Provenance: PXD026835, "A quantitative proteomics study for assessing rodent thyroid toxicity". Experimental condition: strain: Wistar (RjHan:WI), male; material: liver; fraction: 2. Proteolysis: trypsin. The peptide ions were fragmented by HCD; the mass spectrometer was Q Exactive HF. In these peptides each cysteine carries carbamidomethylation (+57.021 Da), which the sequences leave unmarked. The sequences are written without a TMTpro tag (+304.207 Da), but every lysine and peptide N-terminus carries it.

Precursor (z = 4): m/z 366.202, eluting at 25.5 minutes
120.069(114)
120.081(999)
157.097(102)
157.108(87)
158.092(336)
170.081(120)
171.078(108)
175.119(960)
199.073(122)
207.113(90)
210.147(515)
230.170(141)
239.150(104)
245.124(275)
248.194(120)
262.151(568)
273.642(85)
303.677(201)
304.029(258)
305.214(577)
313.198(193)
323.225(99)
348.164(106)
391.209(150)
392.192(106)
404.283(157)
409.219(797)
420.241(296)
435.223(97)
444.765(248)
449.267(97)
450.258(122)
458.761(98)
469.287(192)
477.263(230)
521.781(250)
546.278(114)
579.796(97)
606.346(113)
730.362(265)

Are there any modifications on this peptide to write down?
Yes - deamidation on N1.

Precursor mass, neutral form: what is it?
The value is 1460.779 Da, the product of (m/z − 1.00728) and 4.

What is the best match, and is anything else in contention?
{"N(deam)GVRPSHFSR": 0.99}

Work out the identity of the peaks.
immonium F = 120.081, GV internal = 157.097, y1-H2O = 157.108, y1-NH3 = 158.092, y1 = 175.119, y2-NH3 = 245.124, y2 = 262.151, y4(2+) = 273.642, tag ion = 305.214, GVR internal = 313.198, y3-H2O = 391.209, y3-NH3 = 392.192, y3 = 409.219, b1 = 420.241, y7-NH3(2+) = 435.223, a2 = 449.267, b6(2+) = 458.761, b2 = 477.263, y9(2+) = 521.781, y4 = 546.278, y6 = 730.362

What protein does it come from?
Small ribosomal subunit protein eS19 (Rps19, P17074), residues 85 to 94; number of other genes with the same peptide: 6.

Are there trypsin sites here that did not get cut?
The peptide contains none.